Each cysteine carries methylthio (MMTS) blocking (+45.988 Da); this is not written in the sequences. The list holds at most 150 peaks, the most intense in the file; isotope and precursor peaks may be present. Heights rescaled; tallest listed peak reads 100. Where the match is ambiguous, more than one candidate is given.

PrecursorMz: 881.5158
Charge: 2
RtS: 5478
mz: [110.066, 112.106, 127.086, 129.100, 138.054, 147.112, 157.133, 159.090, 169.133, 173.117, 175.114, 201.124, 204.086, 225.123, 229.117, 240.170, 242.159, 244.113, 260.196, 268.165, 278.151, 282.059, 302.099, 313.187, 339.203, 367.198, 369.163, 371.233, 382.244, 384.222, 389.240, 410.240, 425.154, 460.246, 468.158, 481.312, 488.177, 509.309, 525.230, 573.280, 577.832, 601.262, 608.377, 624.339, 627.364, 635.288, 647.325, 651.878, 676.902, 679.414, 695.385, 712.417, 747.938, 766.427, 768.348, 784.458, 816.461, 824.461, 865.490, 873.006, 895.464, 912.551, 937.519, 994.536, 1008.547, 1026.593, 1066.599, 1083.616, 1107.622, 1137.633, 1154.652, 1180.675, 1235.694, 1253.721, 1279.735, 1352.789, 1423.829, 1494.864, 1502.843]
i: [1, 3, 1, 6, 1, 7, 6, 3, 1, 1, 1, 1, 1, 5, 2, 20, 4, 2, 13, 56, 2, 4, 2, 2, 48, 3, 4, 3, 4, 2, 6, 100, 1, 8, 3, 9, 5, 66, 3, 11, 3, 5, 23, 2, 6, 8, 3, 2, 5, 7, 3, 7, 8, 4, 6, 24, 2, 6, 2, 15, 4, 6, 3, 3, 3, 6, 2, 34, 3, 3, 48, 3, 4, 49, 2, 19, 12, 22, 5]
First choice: [Delta:H(2)C(2)]-IQAAVVAGNKPNLAELK
Match probability: 90%
Mods: an acetaldehyde adduct on the N-terminus | Calculated mass: 1761.0149 Da | Precursor mass error: +1.2 ppm | Backbone bonds with an ion: 13 of 16 | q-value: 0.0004 | Protein match: Fatty-acid and retinol-binding protein 1 (HPBE_LOCUS23575, A0A183GLK6) | Position in protein: 116-132 | Species: Heligmosomoides polygyrus | Precursor neutral mass: 1761.017 Da | Residues the ladder does not order: I1-Q2, P11-L13
Peak assignments:
| m/z | ion |
|---|---|
| 147.112 | y1 |
| 240.170 | a2 |
| 260.196 | y2 |
| 268.165 | b2 |
| 339.203 | b3 |
| 371.233 | y3-H2O |
| 382.244 | a4 |
| 389.240 | y3 |
| 410.240 | b4 |
| 481.312 | a5 |
| 509.309 | b5 |
| 577.832 | y11^2 |
| 608.377 | b6 |
| 627.364 | y12^2 |
| 651.878 | b13^2 |
| 676.902 | y13^2 |
| 679.414 | b7 |
| 712.417 | y14^2 |
| 747.938 | y15^2 |
| 784.458 | y7 |
| 873.006 | precursor-NH3^2 |
| 912.551 | y8 |
| 1026.593 | y9 |
| 1083.616 | y10 |
| 1137.633 | y11-NH3 |
| 1154.652 | y11 |
| 1253.721 | y12 |
| 1352.789 | y13 |
| 1423.829 | y14 |
| 1494.864 | y15 |
| 1502.843 | b15 |

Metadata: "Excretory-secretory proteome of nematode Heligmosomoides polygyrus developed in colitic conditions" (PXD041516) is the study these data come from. Sample species: Heligmosomoides polygyrus bakeri. Conditions of this sample: material: excretory-secretory products; time: L4 stage (6 days post infection). Proteolytic enzyme: trypsin. Instrument: LTQ Orbitrap Elite.